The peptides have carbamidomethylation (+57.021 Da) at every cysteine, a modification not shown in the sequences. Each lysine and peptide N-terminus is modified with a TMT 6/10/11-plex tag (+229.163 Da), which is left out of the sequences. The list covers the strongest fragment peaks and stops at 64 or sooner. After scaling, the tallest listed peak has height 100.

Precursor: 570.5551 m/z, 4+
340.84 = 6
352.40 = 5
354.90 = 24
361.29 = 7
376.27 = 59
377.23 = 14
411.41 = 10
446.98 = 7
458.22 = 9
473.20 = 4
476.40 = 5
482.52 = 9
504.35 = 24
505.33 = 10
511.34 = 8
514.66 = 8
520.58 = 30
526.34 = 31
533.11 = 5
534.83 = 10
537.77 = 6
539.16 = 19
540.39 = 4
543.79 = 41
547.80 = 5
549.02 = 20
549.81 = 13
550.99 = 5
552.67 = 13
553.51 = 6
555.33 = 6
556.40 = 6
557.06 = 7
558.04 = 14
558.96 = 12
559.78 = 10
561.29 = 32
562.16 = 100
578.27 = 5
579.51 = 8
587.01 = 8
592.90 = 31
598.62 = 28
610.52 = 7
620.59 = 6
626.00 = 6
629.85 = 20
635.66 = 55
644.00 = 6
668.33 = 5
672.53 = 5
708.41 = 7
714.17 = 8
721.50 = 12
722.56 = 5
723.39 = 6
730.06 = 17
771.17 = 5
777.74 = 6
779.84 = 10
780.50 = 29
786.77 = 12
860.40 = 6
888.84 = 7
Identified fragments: b4(2+) (354.90), y1 (376.27), y1+i (377.23), b5(2+) (411.41), b2 (458.22), b11(3+) (482.52), y2 (504.35), y2+i (505.33), b7(2+) (511.34), b12(3+) (520.58), y3 or y8(2+) (561.29), b14(3+) (592.90), y9(2+) (629.85), b15(3+) (635.66), b9(2+) (644.00), b10(2+) (672.53), b4 (708.41), y4 (721.50), y4+i (722.56), y11(2+) (730.06), b12(2+) (779.84), y12(2+) (786.77)
Call: DILHLAEHQGTNCGQK, 0.99
Formula: C91[13C]8H161N27[15N]2O30S
Theoretical neutral mass: 2278.1894 Da
Error: +0.8 ppm
Matched intensity: 44%
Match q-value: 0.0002
From protein: Zinc finger protein 211 (ZNF211, Q13398)
Location: 121-136

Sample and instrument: The sample material stems from Homo sapiens. The sample: run type: fraction series; strain: Jurkat; material: cells; health: T-cell acute lymphoblastic leukemia cell line; time: 4 hours; tmt channels: vehicle (DMSO) x3, ALV1 1 µM, ALV2 1 µM; fraction: 1. Protein digestion was performed with trypsin. MS instrument: Orbitrap Fusion Lumos | fragmentation: CID. Fragment m/z values are accurate only to about 0.5.